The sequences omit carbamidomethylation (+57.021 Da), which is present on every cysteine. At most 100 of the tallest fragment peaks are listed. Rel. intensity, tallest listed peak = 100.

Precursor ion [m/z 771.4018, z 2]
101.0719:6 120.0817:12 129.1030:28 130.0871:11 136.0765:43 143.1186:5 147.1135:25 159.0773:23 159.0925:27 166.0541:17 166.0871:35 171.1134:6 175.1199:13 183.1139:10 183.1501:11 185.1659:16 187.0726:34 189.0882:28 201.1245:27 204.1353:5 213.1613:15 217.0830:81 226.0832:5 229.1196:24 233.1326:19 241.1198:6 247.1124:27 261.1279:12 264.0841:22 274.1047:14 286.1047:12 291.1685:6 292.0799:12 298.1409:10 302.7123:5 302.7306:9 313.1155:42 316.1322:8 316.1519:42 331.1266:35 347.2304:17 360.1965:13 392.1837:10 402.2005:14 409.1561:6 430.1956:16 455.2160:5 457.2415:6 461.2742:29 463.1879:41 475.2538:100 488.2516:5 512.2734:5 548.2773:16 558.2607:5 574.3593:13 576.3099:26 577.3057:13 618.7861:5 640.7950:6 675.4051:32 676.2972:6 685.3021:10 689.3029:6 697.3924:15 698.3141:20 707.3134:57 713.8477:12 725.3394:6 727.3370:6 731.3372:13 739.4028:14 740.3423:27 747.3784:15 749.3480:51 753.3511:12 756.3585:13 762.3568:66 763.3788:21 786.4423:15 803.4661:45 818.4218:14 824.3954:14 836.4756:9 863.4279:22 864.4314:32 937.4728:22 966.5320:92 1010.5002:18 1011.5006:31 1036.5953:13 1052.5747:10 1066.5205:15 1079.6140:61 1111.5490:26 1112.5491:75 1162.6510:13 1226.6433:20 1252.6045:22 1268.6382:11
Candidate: SEVM(+15.99)LYQTINSLK, 99%
Calculated mass: 1540.7807 Da
Share of listed intensity explained: 37%
Source protein: Chitinase-3-like protein 2 (CHI3L2, Q15782)
Species: Homo sapiens
Observed mass: 1540.789 Da
Fragment assignments: 101.0719 immonium Q, 129.1030 y1-H2O, 130.0871 y1-NH3, 136.0765 immonium Y, 147.1135 y1, 189.0882 a2, 217.0830 b2, 298.1409 b3-H2O, 316.1519 b3, 347.2304 y3, 360.1965 int. VM(+15.99)L, 457.2415 int. QTIN, 461.2742 y4, 463.1879 b4, 475.2538 y8-NH3++, 512.2734 b5-CH4SO, 558.2607 b5-H2O, 574.3593 y5, 675.4051 y6, 739.4028 parent-CH4SO++, 786.4423 y7-NH3, 803.4661 y7, 966.5320 y8, 1079.6140 y9, 1162.6510 y10-CH4SO, 1226.6433 y10

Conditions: The specimen is from Homo sapiens. Sample conditions: material: saliva; clinical group: healthy. Cleavage enzyme: trypsin. Fragmentation by HCD.